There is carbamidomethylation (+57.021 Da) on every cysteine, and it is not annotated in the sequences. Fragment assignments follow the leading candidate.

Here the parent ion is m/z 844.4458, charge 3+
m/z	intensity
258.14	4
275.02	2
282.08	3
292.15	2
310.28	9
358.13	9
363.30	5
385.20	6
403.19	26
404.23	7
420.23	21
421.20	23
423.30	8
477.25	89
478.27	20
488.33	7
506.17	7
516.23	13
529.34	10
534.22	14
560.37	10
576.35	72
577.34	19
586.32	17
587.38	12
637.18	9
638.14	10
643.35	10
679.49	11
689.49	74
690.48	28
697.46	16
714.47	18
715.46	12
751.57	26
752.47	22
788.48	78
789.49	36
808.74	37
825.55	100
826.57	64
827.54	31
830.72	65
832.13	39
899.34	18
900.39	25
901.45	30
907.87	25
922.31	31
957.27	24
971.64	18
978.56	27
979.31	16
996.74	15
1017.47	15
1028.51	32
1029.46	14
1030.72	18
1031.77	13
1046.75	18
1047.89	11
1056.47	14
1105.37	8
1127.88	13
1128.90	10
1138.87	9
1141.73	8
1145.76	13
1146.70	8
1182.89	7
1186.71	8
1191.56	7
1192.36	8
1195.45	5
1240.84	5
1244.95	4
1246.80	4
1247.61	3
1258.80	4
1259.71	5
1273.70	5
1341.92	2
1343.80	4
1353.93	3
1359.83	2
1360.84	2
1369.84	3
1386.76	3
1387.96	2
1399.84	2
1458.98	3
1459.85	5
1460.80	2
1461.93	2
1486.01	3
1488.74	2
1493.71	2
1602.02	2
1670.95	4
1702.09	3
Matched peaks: {"y2-H2O": 258.14, "y3": 363.30, "b3": 385.20, "y4-NH3": 403.19, "y4-NH3 13C": 404.23, "y4": 420.23, "y5": 477.25, "y5 13C": 478.27, "y6": 576.35, "y6 13C": 577.34, "b11^2": 637.18, "y7": 689.49, "y7 13C": 690.48, "b13^2": 751.57, "y8": 788.48, "y8 13C": 789.49, "y9": 901.45, "b16^2": 922.31, "b17^2": 978.56, "b18^2": 1028.51, "y10": 1030.72, "y10 13C": 1031.77, "b19^2": 1056.47, "y21^2": 1138.87, "y11": 1145.76, "y11 13C": 1146.70, "y12": 1258.80, "b11": 1273.70, "b12": 1386.76}
Call: (+43.01)-VLEDSDLKKSDIDEIVLVGGSTR [80%]; alternatively VLEDSDLKK(+43.01)SDIDEIVLVGGSTR [5%]
Same sequence; the site is what is uncertain.

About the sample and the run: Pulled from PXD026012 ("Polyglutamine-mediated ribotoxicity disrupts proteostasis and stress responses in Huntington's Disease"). The study covers Homo sapiens and Mus musculus. Sample conditions: method: CID, ion trap MS/MS peak list (MaxQuant). Protein cleavage by trypsin. MS2 resolution: low (0.5 m/z tolerance).